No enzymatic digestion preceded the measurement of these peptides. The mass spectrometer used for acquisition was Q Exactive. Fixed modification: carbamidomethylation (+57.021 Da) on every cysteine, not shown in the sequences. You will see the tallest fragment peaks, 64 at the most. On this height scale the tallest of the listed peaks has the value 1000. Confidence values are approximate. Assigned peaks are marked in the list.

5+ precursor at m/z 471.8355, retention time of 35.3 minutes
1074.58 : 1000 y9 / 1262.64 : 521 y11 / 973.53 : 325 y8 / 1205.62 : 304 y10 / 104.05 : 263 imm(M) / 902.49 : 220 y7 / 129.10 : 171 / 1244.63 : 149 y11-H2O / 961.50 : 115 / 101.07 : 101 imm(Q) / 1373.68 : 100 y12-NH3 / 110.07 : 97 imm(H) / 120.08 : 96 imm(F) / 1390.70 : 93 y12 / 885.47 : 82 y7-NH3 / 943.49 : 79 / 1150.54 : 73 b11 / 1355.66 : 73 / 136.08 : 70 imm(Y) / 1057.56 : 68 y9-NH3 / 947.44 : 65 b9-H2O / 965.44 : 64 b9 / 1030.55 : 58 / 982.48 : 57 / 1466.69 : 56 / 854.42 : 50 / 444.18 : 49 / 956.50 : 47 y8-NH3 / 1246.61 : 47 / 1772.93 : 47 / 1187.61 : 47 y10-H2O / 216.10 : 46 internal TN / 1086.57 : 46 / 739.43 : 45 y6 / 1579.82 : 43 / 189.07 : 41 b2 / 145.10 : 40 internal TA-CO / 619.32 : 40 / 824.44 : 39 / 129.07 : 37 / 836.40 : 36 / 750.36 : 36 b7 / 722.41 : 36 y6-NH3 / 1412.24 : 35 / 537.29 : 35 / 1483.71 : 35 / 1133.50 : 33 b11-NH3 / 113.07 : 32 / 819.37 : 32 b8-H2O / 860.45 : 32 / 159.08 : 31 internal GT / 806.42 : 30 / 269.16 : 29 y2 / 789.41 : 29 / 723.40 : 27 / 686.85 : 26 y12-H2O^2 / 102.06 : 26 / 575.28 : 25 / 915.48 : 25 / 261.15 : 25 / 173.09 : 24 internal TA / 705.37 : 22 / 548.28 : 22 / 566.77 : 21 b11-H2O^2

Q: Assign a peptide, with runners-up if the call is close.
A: MGTNKFASQQGMTAYGTRRHL - 99%